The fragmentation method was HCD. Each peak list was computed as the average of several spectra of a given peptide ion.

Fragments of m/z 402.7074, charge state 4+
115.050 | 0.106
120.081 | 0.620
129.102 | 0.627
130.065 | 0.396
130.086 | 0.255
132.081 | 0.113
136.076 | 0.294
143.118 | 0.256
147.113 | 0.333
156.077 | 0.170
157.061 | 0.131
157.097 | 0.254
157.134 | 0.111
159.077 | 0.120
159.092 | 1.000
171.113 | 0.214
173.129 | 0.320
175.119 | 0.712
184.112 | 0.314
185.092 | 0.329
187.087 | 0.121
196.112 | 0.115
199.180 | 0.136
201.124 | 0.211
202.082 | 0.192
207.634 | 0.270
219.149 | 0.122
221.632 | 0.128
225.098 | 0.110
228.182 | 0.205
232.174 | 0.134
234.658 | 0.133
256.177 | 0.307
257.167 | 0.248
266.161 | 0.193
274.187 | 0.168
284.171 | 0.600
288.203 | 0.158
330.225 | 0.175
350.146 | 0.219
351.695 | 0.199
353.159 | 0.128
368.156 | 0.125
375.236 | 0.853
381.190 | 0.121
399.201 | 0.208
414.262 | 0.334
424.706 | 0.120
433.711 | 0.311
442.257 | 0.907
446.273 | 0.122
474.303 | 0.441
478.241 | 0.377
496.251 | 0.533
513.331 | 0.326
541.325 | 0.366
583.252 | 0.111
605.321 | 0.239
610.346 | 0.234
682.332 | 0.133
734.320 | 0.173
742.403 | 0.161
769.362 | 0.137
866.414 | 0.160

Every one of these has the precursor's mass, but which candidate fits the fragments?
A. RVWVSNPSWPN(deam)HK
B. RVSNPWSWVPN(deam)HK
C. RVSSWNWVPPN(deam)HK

A, that is, RVWVSNPSWPN(deam)HK. Per candidate, the matched b and y ions number 13 for A, 6 for B and 6 for C.

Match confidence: firm, 99%
Assignments:
147.113 y(1)
284.171 y(2)
399.201 y(3)
496.251 y(4)
682.332 y(5)
769.362 y(6)
866.414 y(7)
433.711 y(7)^2
256.177 b(2)
442.257 b(3)
221.632 b(3)^2
541.325 b(4)
742.403 b(6)
129.102 y(1)-18
130.086 y(1)-17
266.161 y(2)-18
381.190 y(3)-18
478.241 y(4)-18
424.706 y(7)-18^2
120.081 b(2)-17^2
610.346 b(5)-18
228.182 a(2)
414.262 a(3)
513.331 a(4)
157.097 int(PS-28)
185.092 int(PS)
202.082 int(SN)
350.146 int(PN(deam)H)
583.252 int(PSWPN(deam))
159.092 immonium W